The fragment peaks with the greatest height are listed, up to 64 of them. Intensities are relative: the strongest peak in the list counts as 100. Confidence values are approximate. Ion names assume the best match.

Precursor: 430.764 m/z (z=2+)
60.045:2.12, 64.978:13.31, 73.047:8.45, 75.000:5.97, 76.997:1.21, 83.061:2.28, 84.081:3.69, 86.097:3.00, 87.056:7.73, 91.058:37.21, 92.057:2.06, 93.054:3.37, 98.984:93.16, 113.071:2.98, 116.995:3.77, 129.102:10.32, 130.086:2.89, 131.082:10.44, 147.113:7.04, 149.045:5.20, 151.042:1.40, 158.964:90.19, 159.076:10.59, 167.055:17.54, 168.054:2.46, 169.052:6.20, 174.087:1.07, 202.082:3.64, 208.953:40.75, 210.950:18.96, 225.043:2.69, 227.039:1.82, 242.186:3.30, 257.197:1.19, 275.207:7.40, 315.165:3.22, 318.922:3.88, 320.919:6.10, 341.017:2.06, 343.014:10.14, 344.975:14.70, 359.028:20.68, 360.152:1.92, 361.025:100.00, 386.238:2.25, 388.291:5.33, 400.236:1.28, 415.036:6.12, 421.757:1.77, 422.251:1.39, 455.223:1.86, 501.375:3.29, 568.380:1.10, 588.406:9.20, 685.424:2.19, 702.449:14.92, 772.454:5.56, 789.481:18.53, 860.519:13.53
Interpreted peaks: [(147.11, "y1 +K"), (275.21, "y2 +K"), (388.29, "y3 +I"), (501.38, "y4 +I"), (588.41, "y5 +S"), (702.45, "y6 +N"), (789.48, "y7 +S"), (159.08, "b2 +AS"), (360.15, "b4 +NS"), (129.10, "y1-18"), (130.09, "y1-17"), (257.20, "y2-18"), (685.42, "y6-17"), (772.45, "y7-17"), (386.24, "y7-18^2"), (455.22, "b5-18"), (131.08, "a2"), (421.76, "p-18^2"), (422.25, "p-17^2"), (860.52, "p"), (60.05, "Imm-S"), (84.08, "Imm-K-17"), (86.10, "Imm-L/I"), (87.06, "Imm-N")]
Top hit: ASNSIIKK
Estimated probability: 99%
Modified residues: none
Chemical formula: C37H69N11O12
Monoisotopic mass: 859.5127 Da
Matched intensity: 22%
Bond coverage: 7 of 7
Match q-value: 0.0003
Protein: ABC uptake transporter, permease protein (NVIE_024170, A0A060HU95)
Residues: 9-16
Measured neutral mass: 859.513 Da

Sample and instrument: Source species: Nitrososphaera viennensis EN76. Membrane fractions were isolated by ultracentrifugation, solubilised with DDM and separated by 3-12% BN-PAGE or 15% SDS-Tricine-PAGE. Gel bands were reduced, alkylated and digested with trypsin, chymotrypsin or GluC, then desalted on C18 StageTips. Analysis by nanoLC-MS/MS on a Q Exactive HF-X with HCD. Sample details: strain: EN76; material: membrane fraction; medium: freshwater medium with ammonium chloride and pyruvate; setting: continuous bioreactor culture; extract: n-dodecyl-beta-D-maltoside solubilised membrane proteins, gel bands. Protease for the digest: trypsin. Multiply charged fragments may be listed at their singly charged m/z, since the data were charge-deconvoluted.